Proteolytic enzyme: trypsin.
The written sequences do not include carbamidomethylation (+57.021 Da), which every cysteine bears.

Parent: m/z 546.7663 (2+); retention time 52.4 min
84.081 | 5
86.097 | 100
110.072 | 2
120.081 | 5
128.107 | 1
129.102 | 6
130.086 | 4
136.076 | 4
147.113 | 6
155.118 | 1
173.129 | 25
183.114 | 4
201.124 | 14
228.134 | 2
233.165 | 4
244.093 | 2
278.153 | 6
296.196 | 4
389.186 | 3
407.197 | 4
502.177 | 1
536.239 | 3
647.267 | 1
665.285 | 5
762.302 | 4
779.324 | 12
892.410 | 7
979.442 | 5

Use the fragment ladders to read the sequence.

From precursor m/z 546.7663 and charge 2+, the neutral mass comes to 1091.518 Da.

y fragments, read from the C-terminus, starting with one water and one proton (19.018):
y1 147.113: +128.095 = K
y2 278.153: +131.040 = M
y3 407.197: +129.044 = E
y4 536.239: +129.042 = E
y5 665.285: +129.046 = E
y6 779.324: +114.039 = N
y7 892.410: +113.086 = L/I
y8 979.442: +87.032 = S
Gap between the last y ion and the whole peptide (MH+): 113.08 = L/I

So the match is ISLNEEEMK, and its mass works out to 1091.517 Da. Caveat: nothing in these steps tells L from I.

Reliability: near certain
Identified fragments:
147.113: y1
278.153: y2
407.197: y3
536.239: y4
665.285: y5
779.324: y6
892.410: y7
979.442: y8
201.124: b2
129.102: y1-H2O
130.086: y1-NH3
389.186: y3-H2O
647.267: y5-H2O
762.302: y6-NH3
183.114: b2-H2O
296.196: b3-H2O
173.129: a2
228.134: internal LN
244.093: internal NE
502.177: internal NEEE
84.081: imm K-NH3
86.097: imm L/I